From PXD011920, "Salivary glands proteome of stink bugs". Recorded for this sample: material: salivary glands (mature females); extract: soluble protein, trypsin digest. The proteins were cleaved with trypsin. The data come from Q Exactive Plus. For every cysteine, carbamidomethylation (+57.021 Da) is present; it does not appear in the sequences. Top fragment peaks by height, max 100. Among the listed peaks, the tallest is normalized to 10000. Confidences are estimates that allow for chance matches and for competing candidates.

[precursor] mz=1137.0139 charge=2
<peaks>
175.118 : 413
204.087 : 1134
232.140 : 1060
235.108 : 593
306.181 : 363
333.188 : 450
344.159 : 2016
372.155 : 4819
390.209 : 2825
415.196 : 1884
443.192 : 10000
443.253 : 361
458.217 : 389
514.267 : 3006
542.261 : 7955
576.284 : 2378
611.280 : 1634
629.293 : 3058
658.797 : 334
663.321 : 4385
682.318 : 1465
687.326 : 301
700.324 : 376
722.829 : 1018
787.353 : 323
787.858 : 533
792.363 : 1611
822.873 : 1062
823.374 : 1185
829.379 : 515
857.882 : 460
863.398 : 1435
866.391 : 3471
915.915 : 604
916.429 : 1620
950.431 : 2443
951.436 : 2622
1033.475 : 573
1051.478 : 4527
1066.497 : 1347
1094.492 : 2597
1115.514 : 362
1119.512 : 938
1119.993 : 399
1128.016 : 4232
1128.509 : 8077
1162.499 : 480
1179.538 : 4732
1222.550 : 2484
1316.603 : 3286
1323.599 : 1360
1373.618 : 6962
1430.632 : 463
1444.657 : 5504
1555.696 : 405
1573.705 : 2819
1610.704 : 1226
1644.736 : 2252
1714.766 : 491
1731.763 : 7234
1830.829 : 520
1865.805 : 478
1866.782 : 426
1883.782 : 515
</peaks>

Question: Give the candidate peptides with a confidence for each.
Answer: [-17.0265]-QPYAVSAEAGHQTSAESWGTGR
P(correct): 99%
Could also be: none close

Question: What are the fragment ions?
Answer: 175.118 = y1; 232.140 = y2; 333.188 = y3; 390.209 = y4; 576.284 = y5; 663.321 = y6; 792.363 = y7; 863.398 = y8; 950.431 = y9; 1051.478 = y10; 1179.538 = y11; 1316.603 = y12; 658.797 = y12++; 1373.618 = y13; 1444.657 = y14; 722.829 = y14++; 1573.705 = y15; 787.353 = y15++; 1644.736 = y16; 822.873 = y16++; 1731.763 = y17; 866.391 = y17++; 1830.829 = y18; 915.915 = y18++; 951.436 = y19++; 372.155 = b3; 443.192 = b4; 542.261 = b5; 629.293 = b6; 700.324 = b7; 829.379 = b8; 1094.492 = b11; 1222.550 = b12; 1323.599 = b13; 1610.704 = b16; 1033.475 = y10-H2O; 1162.499 = y11-NH3; 1555.696 = y15-H2O; 857.882 = y17-NH3++; 611.280 = b6-H2O; 682.318 = b7-H2O; 1865.805 = b18-H2O; 1866.782 = b18-NH3; 344.159 = a3; 415.196 = a4; 514.267 = a5; 1066.497 = a11; 1128.016 = prec-H2O++; 1128.509 = prec-NH3++; 235.108 = internal-YA; 787.858 = y15++ iso1; 823.374 = y16++ iso1

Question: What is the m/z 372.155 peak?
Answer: m/z 372.155: b3, the first 3 residues (QPY), charge 1+.

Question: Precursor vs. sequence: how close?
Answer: From the calculated m/z, 1137.0145, an error of -0.5 ppm follows.

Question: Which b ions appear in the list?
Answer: b3, b4, b5, b6, b7, b8, b11, b12, b13 and b16.

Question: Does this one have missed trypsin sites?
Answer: It has none.